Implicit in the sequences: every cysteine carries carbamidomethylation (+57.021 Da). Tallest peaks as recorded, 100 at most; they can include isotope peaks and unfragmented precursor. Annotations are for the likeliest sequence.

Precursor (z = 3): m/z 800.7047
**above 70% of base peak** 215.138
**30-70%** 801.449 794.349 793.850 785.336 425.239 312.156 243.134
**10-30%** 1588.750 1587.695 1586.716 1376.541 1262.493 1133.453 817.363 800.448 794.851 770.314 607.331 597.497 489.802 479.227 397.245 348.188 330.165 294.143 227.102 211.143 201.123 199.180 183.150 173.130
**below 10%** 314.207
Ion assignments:
  348.188 y3+
  479.227 y4+
  817.363 y7+
  1133.453 y10+
  1262.493 y11+
  1376.541 y12+
  1586.716 y14+
  793.850 y14++
  243.134 b2+
  330.165 b3+
  785.336 y14-NH3++
  312.156 b3-H2O+
  425.239 b4-H2O+
  215.138 a2+
  173.130 int(IS-CO)
  183.150 int(PL-CO)
  201.123 int(IS)
  211.143 int(PL)
  227.102 int(EP)
  314.207 int(ISL)
  794.349 y14++ isotope
  794.851 y14++ 2nd isotope
Interpretation: EISLLEEPLNENSDSHNMSNK, probability 90%
Chemical formula: C98H158N28O40S
Precursor error: +0.5 ppm
Bonds covered: 9 of 20
Observed mass: 2399.092 Da
Residues whose order the peaks leave open: E1-I2, L4-E7, P8-L9, N12-D14, S15-N17, S19-K21

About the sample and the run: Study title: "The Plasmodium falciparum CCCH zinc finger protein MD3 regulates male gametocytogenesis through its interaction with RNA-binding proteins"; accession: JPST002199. The sample: organism: Plasmodium falciparum. Proteins were digested with trypsin. Ion dissociation was performed by HCD.